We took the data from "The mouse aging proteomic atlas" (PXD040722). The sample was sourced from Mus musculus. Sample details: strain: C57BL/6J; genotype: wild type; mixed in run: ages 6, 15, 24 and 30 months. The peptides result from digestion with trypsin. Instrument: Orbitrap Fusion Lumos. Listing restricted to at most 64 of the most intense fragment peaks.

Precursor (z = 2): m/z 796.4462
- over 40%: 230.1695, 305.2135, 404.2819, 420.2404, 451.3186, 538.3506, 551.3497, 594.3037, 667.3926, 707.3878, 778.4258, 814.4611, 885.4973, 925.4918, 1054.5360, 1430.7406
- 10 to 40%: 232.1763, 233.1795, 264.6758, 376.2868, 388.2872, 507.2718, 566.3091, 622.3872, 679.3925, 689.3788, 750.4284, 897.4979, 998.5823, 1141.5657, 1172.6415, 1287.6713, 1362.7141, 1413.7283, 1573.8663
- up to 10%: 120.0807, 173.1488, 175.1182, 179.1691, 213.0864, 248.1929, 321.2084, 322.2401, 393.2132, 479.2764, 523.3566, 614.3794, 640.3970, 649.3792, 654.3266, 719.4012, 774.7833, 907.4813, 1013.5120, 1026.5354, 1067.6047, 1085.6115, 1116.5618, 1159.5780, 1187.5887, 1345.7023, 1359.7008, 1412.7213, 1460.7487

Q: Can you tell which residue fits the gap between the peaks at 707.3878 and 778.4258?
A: Measured gap 71.0380 versus residue mass 71.0371: a match to alanine (A).

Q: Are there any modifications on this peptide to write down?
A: Yes, modified as follows: a TMTpro tag on the N-terminus and a TMTpro tag on K9.

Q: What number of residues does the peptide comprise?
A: Residues: 9.

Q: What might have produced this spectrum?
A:
1. [+304.2071]-DSSLAFESK[+304.2071]	99%

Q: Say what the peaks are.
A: 451.3186 = y1; 538.3506 = y2; 667.3926 = y3; 814.4611 = y4; 885.4973 = y5; 998.5823 = y6; 1085.6115 = y7; 1172.6415 = y8; 420.2404 = b1; 507.2718 = b2; 594.3037 = b3; 707.3878 = b4; 778.4258 = b5; 925.4918 = b6; 1054.5360 = b7; 1141.5657 = b8; 649.3792 = y3-H2O; 1067.6047 = y7-H2O; 689.3788 = b4-H2O; 907.4813 = b6-H2O; 479.2764 = a2; 566.3091 = a3; 679.3925 = a4; 750.4284 = a5; 897.4979 = a6; 1026.5354 = a7; 120.0807 = immonium F; 305.2135 = tag ion